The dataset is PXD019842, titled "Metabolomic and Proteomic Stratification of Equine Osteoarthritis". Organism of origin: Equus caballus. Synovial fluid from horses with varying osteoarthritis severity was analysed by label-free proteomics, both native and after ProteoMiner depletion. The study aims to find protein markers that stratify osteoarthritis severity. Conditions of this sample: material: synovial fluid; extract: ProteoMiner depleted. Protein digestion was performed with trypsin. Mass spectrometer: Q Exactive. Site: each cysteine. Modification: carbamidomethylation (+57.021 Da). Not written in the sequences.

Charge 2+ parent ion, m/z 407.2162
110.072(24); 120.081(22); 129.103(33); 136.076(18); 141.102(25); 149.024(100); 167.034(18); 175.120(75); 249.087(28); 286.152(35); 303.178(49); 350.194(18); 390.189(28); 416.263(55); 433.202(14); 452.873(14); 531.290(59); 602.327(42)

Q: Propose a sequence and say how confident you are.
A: NPADLQR - very high, 99%

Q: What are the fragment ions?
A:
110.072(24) unknown; 120.081(22) unknown; 129.103(33) unknown; 136.076(18) unknown; 141.102(25) unknown; 149.024(100) unknown; 167.034(18) unknown; 175.120(75) y1; 249.087(28) unknown; 286.152(35) y2-NH3; 303.178(49) y2; 350.194(18) y6++; 390.189(28) unknown; 416.263(55) y3; 433.202(14) unknown; 452.873(14) unknown; 531.290(59) y4; 602.327(42) y5

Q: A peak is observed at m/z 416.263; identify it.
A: m/z 416.263: y3, the last 3 residues (LQR), charge 1+.

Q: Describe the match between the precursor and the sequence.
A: m/z calculated: 407.2143. Resulting error: +4.6 ppm.

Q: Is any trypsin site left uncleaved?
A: No missed cleavages.